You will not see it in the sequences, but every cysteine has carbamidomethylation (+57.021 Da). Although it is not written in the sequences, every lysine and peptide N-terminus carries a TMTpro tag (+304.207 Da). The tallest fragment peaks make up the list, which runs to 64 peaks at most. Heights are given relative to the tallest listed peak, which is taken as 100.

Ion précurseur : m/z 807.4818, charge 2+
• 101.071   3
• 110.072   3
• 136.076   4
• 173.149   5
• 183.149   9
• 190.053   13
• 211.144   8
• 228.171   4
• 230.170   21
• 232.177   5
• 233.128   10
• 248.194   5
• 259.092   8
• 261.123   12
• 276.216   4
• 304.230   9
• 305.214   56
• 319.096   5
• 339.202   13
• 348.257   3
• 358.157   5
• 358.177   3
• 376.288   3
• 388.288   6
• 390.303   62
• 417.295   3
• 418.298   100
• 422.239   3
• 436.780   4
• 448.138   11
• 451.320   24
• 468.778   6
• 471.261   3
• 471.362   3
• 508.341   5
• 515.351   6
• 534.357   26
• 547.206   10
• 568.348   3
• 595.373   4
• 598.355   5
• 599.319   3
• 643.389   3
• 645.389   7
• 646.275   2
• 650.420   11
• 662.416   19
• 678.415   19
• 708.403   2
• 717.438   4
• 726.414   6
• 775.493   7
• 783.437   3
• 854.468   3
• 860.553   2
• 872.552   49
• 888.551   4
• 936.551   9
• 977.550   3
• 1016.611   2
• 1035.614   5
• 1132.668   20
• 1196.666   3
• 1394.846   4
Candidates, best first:
* LPYPLQM[+15.9949]K	99%
Mods: oxidation on M7
Chemical formula: C63[13C]14H126N12[15N]4O18S
Calculated monoisotopic mass: 1612.9508 Da
Error: -1.1 ppm
Matched intensity: 69%
Bonds covered: 6 of 7
Organism: Homo sapiens
Order taken from the database: P4-L5
Ion assignments:
ion	m/z
Imm-Q	101.071
Imm-Y	136.076
whole tag	305.214
int(PLQ)	339.202
int(PYP)	358.177
a1	390.303
b1	418.298
y5-CH4SO++	436.780
y1	451.320
y5++	468.778
int(PYPL)	471.261
b2	515.351
y2-CH4SO	534.357
y2	598.355
int(PYPLQ)	599.319
a3	650.420
y3-CH4SO	662.416
b3	678.415
y3-H2O	708.403
y3	726.414
a5	860.553
y5-CH4SO	872.552
b5	888.551
y5	936.551
b6	1016.611
y6-CH4SO	1035.614
y7-CH4SO	1132.668
y7	1196.666

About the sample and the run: The biological source of the sample is Homo sapiens. Sample details: strain: HepaRG. The digesting enzyme was trypsin.